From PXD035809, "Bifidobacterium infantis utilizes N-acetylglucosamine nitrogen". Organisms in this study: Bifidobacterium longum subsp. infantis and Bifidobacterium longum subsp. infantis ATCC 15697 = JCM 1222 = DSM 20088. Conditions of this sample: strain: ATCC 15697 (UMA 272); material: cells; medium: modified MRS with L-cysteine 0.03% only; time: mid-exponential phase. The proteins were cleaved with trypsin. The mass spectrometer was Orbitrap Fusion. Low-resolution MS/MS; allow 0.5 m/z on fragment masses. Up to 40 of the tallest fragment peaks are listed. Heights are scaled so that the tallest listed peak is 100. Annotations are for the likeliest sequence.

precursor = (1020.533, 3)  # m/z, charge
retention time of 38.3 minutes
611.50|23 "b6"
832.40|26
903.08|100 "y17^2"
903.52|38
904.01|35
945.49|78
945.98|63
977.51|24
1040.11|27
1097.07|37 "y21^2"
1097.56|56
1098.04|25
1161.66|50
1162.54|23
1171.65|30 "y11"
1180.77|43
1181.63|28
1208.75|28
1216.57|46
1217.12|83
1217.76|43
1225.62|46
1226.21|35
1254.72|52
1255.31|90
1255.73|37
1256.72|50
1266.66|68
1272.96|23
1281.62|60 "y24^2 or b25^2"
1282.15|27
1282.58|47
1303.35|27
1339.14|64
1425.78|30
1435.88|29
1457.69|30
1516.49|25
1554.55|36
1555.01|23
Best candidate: LITGIIQQDASDPSNVHVAMGDVEAILPR
Match confidence: 60%
Alternative assignments: none